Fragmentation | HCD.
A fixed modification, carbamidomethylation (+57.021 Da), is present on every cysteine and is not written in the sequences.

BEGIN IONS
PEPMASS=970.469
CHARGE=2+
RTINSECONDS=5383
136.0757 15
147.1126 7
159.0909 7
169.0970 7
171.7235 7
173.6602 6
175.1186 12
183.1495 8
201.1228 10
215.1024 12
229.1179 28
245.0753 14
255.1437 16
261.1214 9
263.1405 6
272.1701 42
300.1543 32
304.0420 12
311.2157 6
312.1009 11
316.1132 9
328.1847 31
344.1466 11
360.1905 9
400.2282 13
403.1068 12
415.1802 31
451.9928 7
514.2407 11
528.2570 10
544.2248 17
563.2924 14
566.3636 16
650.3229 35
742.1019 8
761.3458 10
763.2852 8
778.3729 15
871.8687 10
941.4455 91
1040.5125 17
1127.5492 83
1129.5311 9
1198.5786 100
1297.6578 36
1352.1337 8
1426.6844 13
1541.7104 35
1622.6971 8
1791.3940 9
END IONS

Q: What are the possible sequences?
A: VDLADEVASVYQSYQPR, 99%

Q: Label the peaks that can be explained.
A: 136.0757 = immonium Y | 175.1186 = y1 | 201.1228 = internal DL-28 | 215.1024 = b2 | 229.1179 = internal DL | 245.0753 = internal DE | 255.1437 = y2-17 | 272.1701 = y2 | 300.1543 = internal DLA | 316.1132 = internal ADE | 328.1847 = b3 | 344.1466 = internal DEV | 400.2282 = y3 | 415.1802 = internal DLAD | 514.2407 = b5 | 563.2924 = y4 | 650.3229 = y5 | 761.3458 = y6-17 | 778.3729 = y6 | 941.4455 = y7 | 1040.5125 = y8 | 1127.5492 = y9 | 1198.5786 = y10 | 1297.6578 = y11 | 1426.6844 = y12 | 1541.7104 = y13